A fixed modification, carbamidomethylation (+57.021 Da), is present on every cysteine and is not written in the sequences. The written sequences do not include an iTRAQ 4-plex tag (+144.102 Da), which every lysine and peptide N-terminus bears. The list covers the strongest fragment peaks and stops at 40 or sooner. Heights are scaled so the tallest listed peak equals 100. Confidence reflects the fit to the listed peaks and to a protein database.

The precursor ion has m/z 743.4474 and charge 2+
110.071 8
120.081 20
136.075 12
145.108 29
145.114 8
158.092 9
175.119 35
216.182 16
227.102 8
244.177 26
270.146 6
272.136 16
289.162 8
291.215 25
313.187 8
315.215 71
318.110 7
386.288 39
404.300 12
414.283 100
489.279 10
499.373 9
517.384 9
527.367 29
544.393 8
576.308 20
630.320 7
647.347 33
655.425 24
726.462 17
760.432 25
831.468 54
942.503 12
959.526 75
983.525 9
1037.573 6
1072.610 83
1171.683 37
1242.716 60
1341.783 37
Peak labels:
145.108 whole tag
158.092 y1-NH3
175.119 y1
216.182 a1
244.177 b1
272.136 y2-NH3
289.162 y2
313.187 internal LQA
315.215 b2
386.288 a3
414.283 b3
489.279 y4
499.373 a4
527.367 b4
576.308 y5
630.320 y6-NH3
647.347 y6
655.425 b5
726.462 b6
760.432 y7
831.468 y8
942.503 y9-NH3
959.526 y9
1072.610 y10
1171.683 y11
1242.716 y12
Candidate sequences: {"VAVLQALASTVNR": "firm"}
Modified residues: only the fixed ones | Molecular formula: C62[13C]3H116N19[15N]O19 | Calculated monoisotopic mass: 1484.8797 Da | Mass error: +0.4 ppm | Protein: Small ribosomal subunit protein mS39 (Ptcd3, Q14C51) | Location: 69-81 | Organism: Mus musculus | Neutral mass: 1484.880 Da

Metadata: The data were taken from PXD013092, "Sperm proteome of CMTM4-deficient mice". organism=Mus musculus. Digestion protease: trypsin. Spectra from Q Exactive.